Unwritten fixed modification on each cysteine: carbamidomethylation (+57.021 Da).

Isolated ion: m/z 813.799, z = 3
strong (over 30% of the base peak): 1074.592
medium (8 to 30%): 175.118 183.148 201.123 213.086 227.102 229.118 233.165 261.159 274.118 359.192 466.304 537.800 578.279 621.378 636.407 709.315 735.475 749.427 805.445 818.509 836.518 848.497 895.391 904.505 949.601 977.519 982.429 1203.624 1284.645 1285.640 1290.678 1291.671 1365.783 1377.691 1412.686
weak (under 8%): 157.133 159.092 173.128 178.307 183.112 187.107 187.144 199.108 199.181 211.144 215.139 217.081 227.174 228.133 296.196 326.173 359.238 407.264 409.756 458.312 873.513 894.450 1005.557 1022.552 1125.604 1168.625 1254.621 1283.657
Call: KLSPPLVTLLSSEPEVQYVALR
How sure: confident, 99%
Could also be: -
Calculated mass: 2438.3785 Da
Explained intensity: 64%
Backbone bonds with an ion: 14 of 21
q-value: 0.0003
Neutral mass: 2438.375 Da
Explained peaks: 175.118 y1 | 359.238 y3 | 458.312 y4 | 621.378 y5 | 749.427 y6 | 848.497 y7 | 1074.592 y9 | 537.800 y9 2+ | 1203.624 y10 | 1290.678 y11 | 1377.691 y12 | 636.407 b6 | 735.475 b7 | 836.518 b8 | 949.601 b9 | 1365.783 b13 | 818.509 b8-H2O | 409.756 b8-H2O 2+ | 466.304 b9-H2O 2+ | 173.128 int(LS-CO) | 183.112 int(LS-H2O) | 183.148 int(PL-CO) | 187.144 int(TL-CO) | 199.108 int(EP-CO) | 199.181 int(LL-CO) | 201.123 int(LS) | 211.144 int(PL) | 215.139 int(TL) | 217.081 int(SE) | 227.102 int(EP) | 227.174 int(LL) | 228.133 int(VQ) | 229.118 int(EV) | 326.173 int(PEV) | 407.264 int(PPLV) | 1291.671 y11 M+1

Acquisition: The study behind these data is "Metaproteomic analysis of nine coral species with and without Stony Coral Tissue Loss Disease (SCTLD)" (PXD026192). Experimental condition: organism: Dichocoenia stokesii; material: coral nubbin (tissue with skeleton). Proteins were subjected to digestion with trypsin. Mass spectrometer: Orbitrap Fusion Lumos.